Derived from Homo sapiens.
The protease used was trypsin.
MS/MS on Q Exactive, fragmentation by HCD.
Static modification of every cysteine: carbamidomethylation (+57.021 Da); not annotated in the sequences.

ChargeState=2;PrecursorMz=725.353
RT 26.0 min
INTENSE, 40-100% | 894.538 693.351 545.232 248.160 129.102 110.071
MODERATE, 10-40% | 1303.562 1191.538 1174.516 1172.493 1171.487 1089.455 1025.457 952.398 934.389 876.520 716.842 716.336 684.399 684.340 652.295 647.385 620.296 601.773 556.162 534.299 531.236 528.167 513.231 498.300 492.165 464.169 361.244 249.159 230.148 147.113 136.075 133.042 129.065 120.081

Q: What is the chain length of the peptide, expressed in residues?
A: 12 amino acid residues.

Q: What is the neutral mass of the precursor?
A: Subtract 1.00728 from the m/z and multiply the result by 2: 1448.691 Da.

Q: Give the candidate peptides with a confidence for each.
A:
- [Gln->pyro-Glu]-QCM[Oxidation]HPLSVHLTK (prob. 99%)

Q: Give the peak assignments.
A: p-CH4SO++ = 693.351; y8 = 894.538; immonium H = 110.071; y1-H2O = 129.102; y2 = 248.160; b9++ = 545.232; b4 = 556.162; a4 = 528.167; y1 = 147.113; b8-H2O = 934.389; b4-CH4SO = 492.165; y3 = 361.244; b9 = 1089.455; b8 = 952.398; b10++ = 601.773; b9-CH4SO = 1025.457; internal PLSVHL = 647.385; y4 = 498.300; y2-H2O = 230.148; immonium C(cam) = 133.042; p-NH3++ = 716.842; y6 = 684.399; y8-H2O = 876.520; b11++ = 652.295; internal PLSVH = 534.299

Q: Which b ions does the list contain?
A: b4, b8, b9, b10 and b11.